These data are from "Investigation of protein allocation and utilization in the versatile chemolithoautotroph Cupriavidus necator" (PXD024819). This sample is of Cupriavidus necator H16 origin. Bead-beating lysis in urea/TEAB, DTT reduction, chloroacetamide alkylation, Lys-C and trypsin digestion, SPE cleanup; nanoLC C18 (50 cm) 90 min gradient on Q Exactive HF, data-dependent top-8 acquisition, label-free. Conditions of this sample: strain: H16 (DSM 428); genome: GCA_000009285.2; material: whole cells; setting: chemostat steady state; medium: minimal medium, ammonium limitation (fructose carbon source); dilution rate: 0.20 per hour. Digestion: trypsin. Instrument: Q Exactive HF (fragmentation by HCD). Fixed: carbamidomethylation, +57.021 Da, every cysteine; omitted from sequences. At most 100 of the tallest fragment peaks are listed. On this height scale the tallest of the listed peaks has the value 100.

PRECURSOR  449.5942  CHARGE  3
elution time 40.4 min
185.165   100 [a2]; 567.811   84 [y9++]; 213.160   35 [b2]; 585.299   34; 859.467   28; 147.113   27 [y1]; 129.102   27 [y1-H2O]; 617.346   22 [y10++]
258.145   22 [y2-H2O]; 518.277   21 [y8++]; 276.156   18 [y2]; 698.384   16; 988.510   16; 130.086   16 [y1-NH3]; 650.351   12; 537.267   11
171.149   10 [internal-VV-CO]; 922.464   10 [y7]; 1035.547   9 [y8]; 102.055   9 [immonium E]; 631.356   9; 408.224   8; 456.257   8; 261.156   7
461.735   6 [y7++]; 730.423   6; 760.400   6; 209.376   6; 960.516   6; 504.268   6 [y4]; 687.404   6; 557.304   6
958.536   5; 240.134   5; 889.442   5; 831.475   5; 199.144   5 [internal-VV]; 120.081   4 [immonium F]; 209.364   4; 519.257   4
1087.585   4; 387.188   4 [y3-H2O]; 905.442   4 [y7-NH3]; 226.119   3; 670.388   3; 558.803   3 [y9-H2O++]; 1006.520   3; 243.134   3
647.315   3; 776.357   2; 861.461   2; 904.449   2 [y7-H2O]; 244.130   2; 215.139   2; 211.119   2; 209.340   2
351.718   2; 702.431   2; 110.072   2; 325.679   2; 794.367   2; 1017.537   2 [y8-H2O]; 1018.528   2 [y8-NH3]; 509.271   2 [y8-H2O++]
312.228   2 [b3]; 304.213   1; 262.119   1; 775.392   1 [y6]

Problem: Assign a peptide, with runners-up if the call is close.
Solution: LVVLFRDVEEK, probability 0.99
Probable second peptide in the scan: ARIDEIIEFNK, 3+, precursor 449.91. Ions: y2 = 261.156, y3 = 408.224, b4 = 456.257, y4 = 537.267, b5 = 585.299, y5 = 650.351, b6 = 698.384, b9 = 1087.585